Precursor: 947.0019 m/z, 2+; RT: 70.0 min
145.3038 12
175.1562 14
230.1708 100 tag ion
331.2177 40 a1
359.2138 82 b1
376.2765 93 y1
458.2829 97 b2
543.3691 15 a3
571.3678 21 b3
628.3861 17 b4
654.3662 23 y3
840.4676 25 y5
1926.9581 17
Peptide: (tmt)-EVIGFYDSVYDK(tmt)
Match probability: 0.99
Mods: a TMT 6/10/11-plex tag on the N-terminus and a TMT 6/10/11-plex tag on K12
Monoisotopic mass: 1891.9973 Da
Mass error: -4.3 ppm
Species: Danio rerio

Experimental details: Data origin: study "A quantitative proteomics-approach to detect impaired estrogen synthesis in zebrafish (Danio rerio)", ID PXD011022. Organism of origin: Danio rerio. Tissue homogenized in urea/thiourea/CHAPS/TEAB; TCEP reduction, iodoacetamide alkylation, overnight trypsin digestion; TMT-6plex labelling and pooling; nanoLC gradient 5–95% acetonitrile, data-dependent acquisition on Q Exactive. Sample conditions: material: testis; time: 21 days exposure. Digestion protease: trypsin. Mass spectrometer: Q Exactive.